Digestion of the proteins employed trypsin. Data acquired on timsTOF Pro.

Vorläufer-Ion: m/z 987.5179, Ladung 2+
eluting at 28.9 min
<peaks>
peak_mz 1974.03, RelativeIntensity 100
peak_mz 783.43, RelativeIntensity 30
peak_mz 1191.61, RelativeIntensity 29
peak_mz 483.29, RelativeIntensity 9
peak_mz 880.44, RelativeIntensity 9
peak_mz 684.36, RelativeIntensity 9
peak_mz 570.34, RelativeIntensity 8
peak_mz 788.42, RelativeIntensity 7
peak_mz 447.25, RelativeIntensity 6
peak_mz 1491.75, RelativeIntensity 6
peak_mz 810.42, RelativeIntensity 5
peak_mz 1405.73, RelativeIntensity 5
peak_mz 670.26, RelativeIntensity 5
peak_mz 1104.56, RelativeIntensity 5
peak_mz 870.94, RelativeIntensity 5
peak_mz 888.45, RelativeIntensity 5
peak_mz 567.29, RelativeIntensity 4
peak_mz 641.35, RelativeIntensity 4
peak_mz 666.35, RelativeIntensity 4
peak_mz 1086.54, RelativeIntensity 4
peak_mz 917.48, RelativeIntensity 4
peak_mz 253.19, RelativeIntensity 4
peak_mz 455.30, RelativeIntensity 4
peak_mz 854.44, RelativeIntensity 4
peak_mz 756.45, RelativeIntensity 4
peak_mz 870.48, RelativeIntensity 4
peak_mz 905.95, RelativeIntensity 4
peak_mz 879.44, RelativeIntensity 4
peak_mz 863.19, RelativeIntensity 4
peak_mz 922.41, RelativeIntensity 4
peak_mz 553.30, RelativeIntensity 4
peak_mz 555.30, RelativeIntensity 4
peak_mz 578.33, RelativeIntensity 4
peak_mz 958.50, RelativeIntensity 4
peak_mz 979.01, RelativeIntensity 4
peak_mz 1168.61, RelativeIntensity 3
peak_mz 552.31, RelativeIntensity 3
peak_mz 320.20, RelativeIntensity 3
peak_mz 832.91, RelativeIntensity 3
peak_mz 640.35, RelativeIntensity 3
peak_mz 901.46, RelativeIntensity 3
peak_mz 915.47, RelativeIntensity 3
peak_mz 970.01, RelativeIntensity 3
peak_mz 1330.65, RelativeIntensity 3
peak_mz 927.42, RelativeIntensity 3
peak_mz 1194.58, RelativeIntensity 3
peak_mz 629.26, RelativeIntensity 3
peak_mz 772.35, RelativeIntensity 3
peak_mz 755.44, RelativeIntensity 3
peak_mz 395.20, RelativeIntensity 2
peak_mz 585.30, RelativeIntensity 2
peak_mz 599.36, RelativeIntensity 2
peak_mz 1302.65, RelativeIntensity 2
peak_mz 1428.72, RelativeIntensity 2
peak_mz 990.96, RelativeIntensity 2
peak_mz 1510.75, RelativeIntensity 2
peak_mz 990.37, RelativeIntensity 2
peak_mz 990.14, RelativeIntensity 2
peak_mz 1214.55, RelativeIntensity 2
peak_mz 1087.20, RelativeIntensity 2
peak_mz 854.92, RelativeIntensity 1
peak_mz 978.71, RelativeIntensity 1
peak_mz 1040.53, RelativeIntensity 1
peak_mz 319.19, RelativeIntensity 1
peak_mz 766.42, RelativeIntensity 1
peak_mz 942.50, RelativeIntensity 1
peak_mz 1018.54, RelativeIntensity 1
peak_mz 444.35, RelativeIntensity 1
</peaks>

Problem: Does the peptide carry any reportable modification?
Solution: No.

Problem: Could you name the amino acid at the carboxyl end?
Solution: It is lysine (K).

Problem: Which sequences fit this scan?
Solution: VVANVSNVSSTQNQVQTAK
Match confidence: near certain, 99%

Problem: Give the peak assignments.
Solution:
y3: 319.19
y4: 447.25
y7: 788.42
y10: 1104.56
y11: 1191.61
y14: 1491.75
y17^2: 888.45
b5: 483.29
b7: 684.36
b8: 783.43
b9: 870.48
b14: 1428.72
y10-18: 1086.54
y17-18^2: 879.44
b6-18: 552.31
b6-17: 553.30
b7-18: 666.35
b8-17: 766.42
b11-18: 1040.53
b12-18: 1168.61
b15-17: 1510.75
a5: 455.30
a8: 755.44
p-17^2: 979.01
p: 1974.03